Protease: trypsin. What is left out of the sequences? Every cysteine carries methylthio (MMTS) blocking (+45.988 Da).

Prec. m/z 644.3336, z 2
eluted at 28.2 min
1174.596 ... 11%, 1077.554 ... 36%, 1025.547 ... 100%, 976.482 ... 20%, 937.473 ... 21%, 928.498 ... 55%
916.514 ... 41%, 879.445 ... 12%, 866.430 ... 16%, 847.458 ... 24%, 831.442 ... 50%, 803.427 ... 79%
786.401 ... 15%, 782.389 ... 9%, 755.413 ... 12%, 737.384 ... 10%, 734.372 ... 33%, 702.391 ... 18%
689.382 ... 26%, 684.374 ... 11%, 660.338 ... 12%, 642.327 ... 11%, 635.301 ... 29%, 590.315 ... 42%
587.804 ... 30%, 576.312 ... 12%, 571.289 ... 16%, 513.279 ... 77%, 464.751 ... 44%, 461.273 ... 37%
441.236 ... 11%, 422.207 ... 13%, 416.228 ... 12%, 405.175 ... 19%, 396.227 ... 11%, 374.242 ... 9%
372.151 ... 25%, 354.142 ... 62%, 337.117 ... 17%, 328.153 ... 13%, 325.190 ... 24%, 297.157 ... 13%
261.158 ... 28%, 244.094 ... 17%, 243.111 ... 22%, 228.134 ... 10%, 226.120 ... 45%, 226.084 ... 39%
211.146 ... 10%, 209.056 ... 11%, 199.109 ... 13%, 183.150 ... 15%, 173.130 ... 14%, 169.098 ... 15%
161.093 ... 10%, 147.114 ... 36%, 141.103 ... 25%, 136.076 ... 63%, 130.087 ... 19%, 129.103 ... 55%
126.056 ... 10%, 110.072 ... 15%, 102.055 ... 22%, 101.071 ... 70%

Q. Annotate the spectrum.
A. y1 +K = 147.114, y2 +N = 261.158, y3 +L = 374.242, y4 +S = 461.273, y5 +E = 590.315, y6 +V = 689.382, y7 +N = 803.427, y8 +I = 916.514, b2 +EN = 244.094, b3 +Q = 372.151, y1-18 = 129.103, y1-17 = 130.087, y7-17 = 786.401, y10-17^2+ = 571.289, b2-18 = 226.084, b3-18 = 354.142, a1 = 102.055, Q immonium = 101.071

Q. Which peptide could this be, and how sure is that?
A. ENQINVESLNK
Confidence in the match: very high, 99%

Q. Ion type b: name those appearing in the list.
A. b2 and b3.

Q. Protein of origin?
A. Exocyst complex component SEC5 (SEC5, P89102), residues 187 to 197.